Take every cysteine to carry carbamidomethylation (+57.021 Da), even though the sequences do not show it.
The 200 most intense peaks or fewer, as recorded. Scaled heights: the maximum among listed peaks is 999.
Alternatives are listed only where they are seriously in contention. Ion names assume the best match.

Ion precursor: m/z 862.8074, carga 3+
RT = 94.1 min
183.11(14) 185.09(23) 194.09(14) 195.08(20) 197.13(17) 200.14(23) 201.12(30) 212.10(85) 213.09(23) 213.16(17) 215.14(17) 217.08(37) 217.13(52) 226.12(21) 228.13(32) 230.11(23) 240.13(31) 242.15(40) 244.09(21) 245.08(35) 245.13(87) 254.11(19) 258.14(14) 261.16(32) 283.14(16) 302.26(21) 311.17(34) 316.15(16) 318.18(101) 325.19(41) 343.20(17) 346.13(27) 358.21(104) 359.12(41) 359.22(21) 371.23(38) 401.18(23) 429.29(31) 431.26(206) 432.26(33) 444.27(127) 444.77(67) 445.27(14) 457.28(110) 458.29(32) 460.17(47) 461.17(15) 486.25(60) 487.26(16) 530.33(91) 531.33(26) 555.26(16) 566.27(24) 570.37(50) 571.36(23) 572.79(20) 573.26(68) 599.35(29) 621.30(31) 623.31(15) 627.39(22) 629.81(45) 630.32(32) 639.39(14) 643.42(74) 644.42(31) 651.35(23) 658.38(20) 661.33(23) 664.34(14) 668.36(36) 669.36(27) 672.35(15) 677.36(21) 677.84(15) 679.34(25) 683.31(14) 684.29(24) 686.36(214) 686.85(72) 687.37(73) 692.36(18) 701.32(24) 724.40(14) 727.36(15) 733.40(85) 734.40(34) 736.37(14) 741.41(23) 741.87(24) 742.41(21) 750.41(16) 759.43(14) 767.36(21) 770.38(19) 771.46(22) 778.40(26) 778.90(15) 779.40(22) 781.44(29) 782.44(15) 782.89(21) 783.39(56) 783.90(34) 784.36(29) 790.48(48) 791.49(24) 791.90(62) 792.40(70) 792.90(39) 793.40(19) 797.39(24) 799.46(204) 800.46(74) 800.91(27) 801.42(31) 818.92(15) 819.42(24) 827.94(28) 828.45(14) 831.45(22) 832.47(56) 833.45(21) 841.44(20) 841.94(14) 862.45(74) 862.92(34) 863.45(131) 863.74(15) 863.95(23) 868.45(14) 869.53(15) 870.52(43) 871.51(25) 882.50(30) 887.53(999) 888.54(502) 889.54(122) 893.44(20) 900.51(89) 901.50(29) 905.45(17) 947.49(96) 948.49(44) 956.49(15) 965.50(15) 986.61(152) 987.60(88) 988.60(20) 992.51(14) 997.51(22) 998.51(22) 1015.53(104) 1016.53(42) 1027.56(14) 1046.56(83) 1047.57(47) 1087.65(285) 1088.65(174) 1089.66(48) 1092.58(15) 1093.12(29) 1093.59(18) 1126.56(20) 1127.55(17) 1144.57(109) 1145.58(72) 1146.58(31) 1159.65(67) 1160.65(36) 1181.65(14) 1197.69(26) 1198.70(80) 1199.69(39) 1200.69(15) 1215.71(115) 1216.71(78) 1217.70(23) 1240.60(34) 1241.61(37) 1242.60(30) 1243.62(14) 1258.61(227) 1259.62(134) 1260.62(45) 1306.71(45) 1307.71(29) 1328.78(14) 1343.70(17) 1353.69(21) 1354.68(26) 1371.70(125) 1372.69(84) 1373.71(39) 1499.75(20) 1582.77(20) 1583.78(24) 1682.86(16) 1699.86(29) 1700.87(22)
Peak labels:
- 261.16: y2 +NK
- 318.18: y3 +G
- 431.26: y4 +L
- 530.33: y5 +V
- 643.42: y6 +L
- 790.48: y7 +F
- 887.53: y8 +P
- 444.27: y8(2+)
- 986.61: y9 +V
- 1087.65: y10 +T
- 1215.71: y11 +Q
- 258.14: b2 +KE
- 371.23: b3 +L
- 486.25: b4 +D
- 799.46: b7 +SLL
- 900.51: b8 +T
- 1015.53: b9 +D
- 1144.57: b10 +E
- 572.79: b10(2+)
- 1258.61: b11 +N
- 629.81: b11(2+)
- 1371.70: b12 +L
- 1499.75: b13 +Q
- 800.91: b14(2+) +T
- 1699.86: b15 +V
- 1197.69: y11-H2O
- 599.35: y11-H2O(2+)
- 240.13: b2-H2O
- 668.36: b6-H2O
- 781.44: b7-H2O
- 1126.56: b10-H2O
- 1240.60: b11-H2O
- 621.30: b11-NH3(2+)
- 1353.69: b12-H2O
- 1354.68: b12-NH3
- 677.84: b12-NH3(2+)
- 741.87: b13-NH3(2+)
- 1583.78: b14-NH3
- 791.90: b14-H2O(2+)
- 792.40: b14-NH3(2+)
- 1682.86: b15-NH3
- 841.44: b15-H2O(2+)
- 771.46: a7
- 1343.70: a12
- 183.11: int(SL-H2O)
- 197.13: int(VP)
- 200.14: int(NL-CO)
- 201.12: int(SL)
- 212.10: int(QT-H2O)
- 213.16: int(LV)
- 215.14: int(LT)
- 217.08: int(TD)
- 217.13: int(PF-CO)
- 228.13: int(NL)
- 230.11: int(QT)
- 242.15: int(LQ)
- 244.09: int(EN)
- 245.08: int(DE)
- 245.13: int(PF)
- 316.15: int(LDS)
- 325.19: int(LQT-H2O)
- 343.20: int(LQT)
- 346.13: int(TDE)
- 358.21: int(PFL)
- 359.12: int(DEN)
- 457.28: int(VPFL)
- 460.17: int(TDEN)
- 570.37: int(PFLVL)
- 627.39: int(PFLVLG)
- 359.22: int(PFL)+i
- 432.26: y4+i
- 444.77: y8(2+)+i
- 445.27: y8(2+)+2i
- 458.29: int(VPFL)+i
- 461.17: int(TDEN)+i
- 487.26: b4+i
- 531.33: y5+i
- 630.32: b11(2+)+i
- 644.42: y6+i
- 669.36: b6-H2O+i
- 782.44: b7-H2O+i
- 791.49: y7+i
- 792.90: b14-NH3(2+)+i
- 793.40: b14-NH3(2+)+2i
- 800.46: b7+i
- 841.94: b15-H2O(2+)+i
- 888.54: y8+i
- 889.54: y8+2i
- 987.60: y9+i
- 988.60: y9+2i
- 1016.53: b9+i
- 1088.65: y10+i
- 1089.66: y10+2i
- 1127.55: b10-H2O+i
- 1145.58: b10+i
- 1146.58: b10+2i
- 1216.71: y11+i
- 1241.61: b11-H2O+i
- 1242.60: b11-H2O+2i
- 1259.62: b11+i
- 1260.62: b11+2i
- 1372.69: b12+i
- 1700.87: b15+i
Putative peptide: KELDSLLTDENLQTVPFLVLGNK, probability 0.99
Chemical formula: C116H192N28O38 | Monoisotopic mass: 2585.3952 Da | Matched intensity: 70% | Bonds covered: 18 of 22

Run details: In terms of species, the sample is from Ectocarpus siliculosus. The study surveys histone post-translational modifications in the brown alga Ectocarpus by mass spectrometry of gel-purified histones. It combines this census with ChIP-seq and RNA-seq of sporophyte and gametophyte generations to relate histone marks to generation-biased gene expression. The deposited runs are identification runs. Conditions of this sample: strain: Ec32; material: histones from isolated nuclei; extract: acid-extracted histones, SDS-PAGE gel band, protease digest. Proteolytic enzyme: trypsin. Fragmentation was carried out by HCD, with Q Exactive HF-X as the instrument.